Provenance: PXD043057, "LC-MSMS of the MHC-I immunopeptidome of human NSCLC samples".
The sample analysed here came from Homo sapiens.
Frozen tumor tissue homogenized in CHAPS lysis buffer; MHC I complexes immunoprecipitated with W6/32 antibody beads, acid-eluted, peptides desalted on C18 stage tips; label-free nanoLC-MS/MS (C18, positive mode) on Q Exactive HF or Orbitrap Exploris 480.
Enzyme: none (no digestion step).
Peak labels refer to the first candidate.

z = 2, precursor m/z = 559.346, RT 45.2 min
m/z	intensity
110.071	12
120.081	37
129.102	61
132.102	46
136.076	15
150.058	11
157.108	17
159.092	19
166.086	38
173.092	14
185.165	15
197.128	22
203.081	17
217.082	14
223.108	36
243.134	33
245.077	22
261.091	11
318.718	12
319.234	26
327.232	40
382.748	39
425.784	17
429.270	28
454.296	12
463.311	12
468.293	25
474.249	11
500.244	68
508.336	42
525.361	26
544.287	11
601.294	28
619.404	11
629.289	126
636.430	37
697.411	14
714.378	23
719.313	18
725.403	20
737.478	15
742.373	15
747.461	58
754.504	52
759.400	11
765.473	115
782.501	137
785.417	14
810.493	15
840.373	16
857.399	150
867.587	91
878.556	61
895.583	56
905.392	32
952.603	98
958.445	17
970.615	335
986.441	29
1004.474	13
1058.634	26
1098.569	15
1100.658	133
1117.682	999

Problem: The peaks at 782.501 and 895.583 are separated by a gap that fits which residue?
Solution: The gap comes to 113.082. The residue that fits is leucine or isoleucine (L/I), residue mass 113.084.

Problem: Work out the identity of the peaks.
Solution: [(166.086, "y1 +F"), (223.108, "y2 +G"), (525.361, "b4"), (327.232, "b5 2+ +K"), (782.501, "b6 +E"), (895.583, "b7 +L"), (952.603, "b8 +G"), (508.336, "b4-NH3"), (636.430, "b5-NH3"), (318.718, "b5-NH3 2+"), (765.473, "b6-NH3"), (382.748, "b6-H2O 2+"), (878.556, "b7-NH3"), (468.293, "b8-NH3 2+"), (754.504, "a6"), (867.587, "a7"), (1117.682, "parent"), (120.081, "imm F")]

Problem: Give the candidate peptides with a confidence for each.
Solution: RRVLKELGF
Probability correct: 99%

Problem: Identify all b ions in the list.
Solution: b4, b5, b6, b7 and b8.

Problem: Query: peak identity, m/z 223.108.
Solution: The annotation at m/z 223.108 is y2, which stands for the last 2 residues (GF), charge 1+.

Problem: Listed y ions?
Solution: y1 and y2.

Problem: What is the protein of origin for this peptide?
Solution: Cyclin-L1 (CCNL1, Q9UK58), residues 186 to 194; it is shared, with other genes numbering 1.